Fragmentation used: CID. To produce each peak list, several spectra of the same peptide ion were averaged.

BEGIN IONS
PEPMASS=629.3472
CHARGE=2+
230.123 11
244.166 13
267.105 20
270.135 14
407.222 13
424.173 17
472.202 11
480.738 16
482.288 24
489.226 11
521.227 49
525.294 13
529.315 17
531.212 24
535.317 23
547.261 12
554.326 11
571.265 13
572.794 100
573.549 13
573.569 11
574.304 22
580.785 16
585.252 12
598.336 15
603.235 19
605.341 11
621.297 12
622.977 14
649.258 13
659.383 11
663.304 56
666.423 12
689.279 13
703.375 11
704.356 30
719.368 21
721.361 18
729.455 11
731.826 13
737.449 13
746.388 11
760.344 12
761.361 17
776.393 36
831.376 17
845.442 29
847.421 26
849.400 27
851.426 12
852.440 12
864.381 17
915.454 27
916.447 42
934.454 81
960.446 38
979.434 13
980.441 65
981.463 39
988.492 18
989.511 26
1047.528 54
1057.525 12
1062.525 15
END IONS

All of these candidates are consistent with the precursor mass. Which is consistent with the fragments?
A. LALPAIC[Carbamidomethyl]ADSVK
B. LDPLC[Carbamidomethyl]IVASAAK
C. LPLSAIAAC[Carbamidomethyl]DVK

Option C: LPLSAIAAC[Carbamidomethyl]DVK. Ion types: b and y; matched: 3 for A, 2 for B and 10 for C.

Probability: 99%
Peak identities: 482.288 [b_5]; 521.227 [y_4]; 572.794 [y_11²⁺]; 663.304 [y_6]; 666.423 [b_7]; 737.449 [b_8]; 776.393 [y_7]; 847.421 [y_8]; 916.447 [y_9-H2O]; 934.454 [y_9]; 1047.528 [y_10]